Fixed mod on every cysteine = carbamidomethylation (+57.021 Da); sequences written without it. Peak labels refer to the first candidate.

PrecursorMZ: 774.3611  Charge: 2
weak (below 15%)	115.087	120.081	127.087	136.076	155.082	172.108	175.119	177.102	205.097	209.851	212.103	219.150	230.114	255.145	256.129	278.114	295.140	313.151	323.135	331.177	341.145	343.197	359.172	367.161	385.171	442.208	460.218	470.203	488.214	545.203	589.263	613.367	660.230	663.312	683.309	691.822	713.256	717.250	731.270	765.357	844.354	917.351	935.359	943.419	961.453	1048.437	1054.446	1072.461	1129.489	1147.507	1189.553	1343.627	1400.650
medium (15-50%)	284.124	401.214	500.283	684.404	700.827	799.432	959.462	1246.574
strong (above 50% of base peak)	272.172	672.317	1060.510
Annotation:
mz,ion
175.119,y1
272.172,y2
401.214,y3
500.283,y4
613.367,y5
684.404,y6
799.432,y7
959.462,y8
1060.510,y9
1189.553,y10
1246.574,y11
1343.627,y12
672.317,y12^2
1400.650,y13
700.827,y13^2
205.097,b2
359.172,b4
488.214,b5
589.263,b6
935.359,b9
1048.437,b10
1147.507,b11
255.145,y2-NH3
663.312,y12-H2O^2
691.822,y13-H2O^2
470.203,b5-H2O
917.351,b9-H2O
1129.489,b11-H2O
177.102,a2
331.177,a4
460.218,a5
765.357,parent-H2O^2
127.087,int(GP-CO)
155.082,int(GP)
212.103,int(GPG)
284.124,int(PGE)
341.145,int(GPGE)
385.171,int(PGET)
545.203,int(PGETC)
660.230,int(PGETCD)
120.081,Imm-F
Rank 1: FGPGETCDAIVEPR, secure
Modified residues: only the fixed ones
Precursor error: -0.6 ppm
Intensity explained: 89%
Bond coverage: 13 of 13
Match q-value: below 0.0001
Protein's organism: Cupriavidus necator
Stretches of unproven order: none

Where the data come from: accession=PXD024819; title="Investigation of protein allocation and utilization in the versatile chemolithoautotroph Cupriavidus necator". The material is from Cupriavidus necator H16. The sample: strain: H16 (DSM 428); genome: GCA_000009285.2; material: whole cells; setting: chemostat steady state; medium: minimal medium, ammonium limitation (fructose carbon source); dilution rate: 0.20 per hour. Peptides were produced with trypsin as the protease. Instrument used: Q Exactive HF. Fragmentation used: HCD.